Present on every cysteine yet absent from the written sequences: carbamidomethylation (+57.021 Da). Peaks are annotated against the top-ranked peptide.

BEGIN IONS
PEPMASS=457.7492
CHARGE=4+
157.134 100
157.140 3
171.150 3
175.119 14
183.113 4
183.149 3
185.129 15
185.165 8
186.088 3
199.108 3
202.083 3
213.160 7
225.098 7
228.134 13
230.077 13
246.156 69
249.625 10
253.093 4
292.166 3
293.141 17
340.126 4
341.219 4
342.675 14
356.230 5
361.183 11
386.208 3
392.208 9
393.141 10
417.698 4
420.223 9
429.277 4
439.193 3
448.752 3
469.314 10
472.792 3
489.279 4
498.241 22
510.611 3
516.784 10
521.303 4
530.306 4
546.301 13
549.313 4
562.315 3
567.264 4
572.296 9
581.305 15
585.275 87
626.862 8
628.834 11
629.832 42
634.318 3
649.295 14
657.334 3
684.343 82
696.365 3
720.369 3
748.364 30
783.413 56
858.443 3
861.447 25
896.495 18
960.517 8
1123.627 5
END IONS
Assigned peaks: 157.13: a2 | 175.12: y1 | 185.13: b2 | 185.17: int. VI-CO | 202.08: int. ND-CO | 213.16: int. VI | 225.10: int. SH | 228.13: int. IN | 230.08: int. ND | 246.16: y2 | 249.63: y4++ | 253.09: int. HD | 292.17: int. YK | 293.14: y5++ | 340.13: int. SHD | 341.22: int. GAVI | 342.68: y6++ | 356.23: int. KGAV | 361.18: y3 | 392.21: y7++ | 393.14: int. NDY | 420.22: int. YKGA | 439.19: int. VSHD | 448.75: y8++ | 489.28: y9-H2O++ | 498.24: y4 | 510.61: y14+++ | 562.32: y11++ | 567.26: y5-H2O | 585.28: y5 | 684.34: y6 | 783.41: y7 | 896.50: y8 | 1123.63: y11
What it could be:
  AINDYKGAVIVVSHDAR (99%)
Mods: none
Calculated monoisotopic mass: 1826.9639 Da
Explained intensity: 71%
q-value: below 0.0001
Protein: ATP-binding cassette sub-family F member 1 (Abcf1, Q6P542)
Protein's organism: Mus musculus
Neutral mass: 1826.968 Da
Residues whose order the peaks leave open: A1-I2, D4-K6, G7-V9

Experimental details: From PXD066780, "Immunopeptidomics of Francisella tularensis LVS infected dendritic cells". No digest: the peptides were measured without adding a protease. Acquisition was done on Q Exactive.